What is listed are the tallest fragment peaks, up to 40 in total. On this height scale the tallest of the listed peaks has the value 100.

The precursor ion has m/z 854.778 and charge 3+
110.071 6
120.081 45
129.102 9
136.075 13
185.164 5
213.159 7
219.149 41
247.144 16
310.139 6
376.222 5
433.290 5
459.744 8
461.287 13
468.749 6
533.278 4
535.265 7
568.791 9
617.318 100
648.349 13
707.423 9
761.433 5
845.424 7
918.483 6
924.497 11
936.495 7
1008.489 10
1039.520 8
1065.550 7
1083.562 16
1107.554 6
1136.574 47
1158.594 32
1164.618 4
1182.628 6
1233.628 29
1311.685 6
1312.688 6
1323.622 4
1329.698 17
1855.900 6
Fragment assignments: y10²⁺ = 617.318 | y9 = 1136.574 | imm F = 120.081 | a2 = 219.149 | y19²⁺ = 1158.594 | y10 = 1233.628 | b11 = 1329.698 | b2 = 247.144 | y5 = 648.349 | imm Y = 136.075 | internal-PLLH = 461.287 | y7 = 924.497 | b6 = 707.423 | y9²⁺ = 568.791 | y8 = 1039.520 | y4 = 535.265 | b11-H2O M+1 = 1312.688 | internal-PPD = 310.139 | y15 = 1855.900 | b11-H2O = 1311.685 | imm H = 110.071 | b10 = 1182.628 | y6 = 761.433 | b10-H2O = 1164.618
Best match: VFPLLHPQYSFPPDYLLC[Carbamidomethyl]LSR
Confidence in the match: near certain, 99%
PTMs: carbamidomethylation on C18 | Backbone bonds with an ion: 10 of 20 | Species: Homo sapiens | Observed mass: 2561.312 Da | Order not shown by the fragments: V1-F2, P3-H6, P7-S10, C18-R21

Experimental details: Organism(s): Homo sapiens. Sample conditions: clinical group: histologically normal; time: fetal; material: brain; extract: SDS-PAGE gel protein fractionation; method: gel fractionation, LTQ Orbitrap Velos; fraction: 20. Protease: trypsin. Dissociation method: HCD.